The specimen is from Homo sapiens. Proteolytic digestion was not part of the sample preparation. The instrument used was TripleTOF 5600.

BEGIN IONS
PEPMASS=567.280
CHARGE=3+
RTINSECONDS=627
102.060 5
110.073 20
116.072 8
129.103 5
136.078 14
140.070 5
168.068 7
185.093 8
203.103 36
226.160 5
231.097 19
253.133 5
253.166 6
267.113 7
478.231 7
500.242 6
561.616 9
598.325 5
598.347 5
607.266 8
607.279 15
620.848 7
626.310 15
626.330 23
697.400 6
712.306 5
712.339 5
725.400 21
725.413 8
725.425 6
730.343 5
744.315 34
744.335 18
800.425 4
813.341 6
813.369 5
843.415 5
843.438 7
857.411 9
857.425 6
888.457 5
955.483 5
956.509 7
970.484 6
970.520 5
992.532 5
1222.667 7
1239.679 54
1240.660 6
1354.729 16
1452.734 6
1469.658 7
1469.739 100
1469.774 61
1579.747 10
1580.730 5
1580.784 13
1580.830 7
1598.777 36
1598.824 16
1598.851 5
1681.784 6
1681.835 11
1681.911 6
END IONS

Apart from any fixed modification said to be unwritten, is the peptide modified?
Nope.

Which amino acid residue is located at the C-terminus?
Serine [S].

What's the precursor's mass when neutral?
First m/z − 1.00728, then × 3: 1698.818 Da.

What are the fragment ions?
1469.739 [y_12] | 1239.679 [y_10] | 1598.777 [y_13] | 203.103 [a_2] | 110.073 [immonium H] | 231.097 [b_2] | 744.335 [y_6] | 1354.729 [y_11] | 1580.784 [y_13-H2O] | 857.411 [y_7] | 561.616 [precursor-NH3+++] | 607.266 [y_5] | 478.231 [y_4] | 1222.667 [y_10-NH3] | 956.509 [b_8] | 267.113 [int(HE)] | 970.484 [y_8] | 1452.734 [y_12-NH3] | 500.242 [int(DDLR)] | 730.343 [b_6] | 843.415 [b_7] | 712.339 [b_6-H2O]

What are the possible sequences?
{"TEDDLRLIHERESS": "high"}

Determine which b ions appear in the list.
b2, b6, b7 and b8.

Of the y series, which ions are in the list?
y4, y5, y6, y7, y8, y10, y11, y12 and y13.

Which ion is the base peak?
At m/z 1469.739 the ion is y_12, which denotes the last 12 residues (DDLRLIHERESS), charge 1+.

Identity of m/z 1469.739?
m/z 1469.739 corresponds to y_12, i.e. the last 12 residues (DDLRLIHERESS), charge 1+.